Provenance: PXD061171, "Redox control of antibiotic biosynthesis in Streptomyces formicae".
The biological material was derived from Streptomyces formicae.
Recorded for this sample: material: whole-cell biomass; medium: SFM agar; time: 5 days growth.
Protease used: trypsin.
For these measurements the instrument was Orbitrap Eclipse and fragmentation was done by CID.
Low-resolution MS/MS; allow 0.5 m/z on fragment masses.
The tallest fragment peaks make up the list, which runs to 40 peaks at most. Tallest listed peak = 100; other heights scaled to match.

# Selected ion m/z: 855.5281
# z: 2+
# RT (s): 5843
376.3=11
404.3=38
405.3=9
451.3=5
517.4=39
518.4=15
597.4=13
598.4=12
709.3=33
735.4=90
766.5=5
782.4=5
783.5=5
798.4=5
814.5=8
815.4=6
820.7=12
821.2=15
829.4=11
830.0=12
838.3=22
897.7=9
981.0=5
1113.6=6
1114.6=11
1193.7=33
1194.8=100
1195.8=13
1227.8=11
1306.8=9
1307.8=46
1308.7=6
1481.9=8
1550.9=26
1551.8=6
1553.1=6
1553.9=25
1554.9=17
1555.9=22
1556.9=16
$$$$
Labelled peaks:
376.3	a1
404.3	b1
405.3	b1 M+1
517.4	b2
518.4	b2 M+1
597.4	y5 or y11(2+)
766.5	y7-NH3
814.5	b5
1113.6	b8
1193.7	y11
1306.8	y12
Interpretation: (+304.21)-VIPAELGELPVLR
Assignment confidence: 80%
Close rivals: other 20%
Neutral mass: 1709.042 Da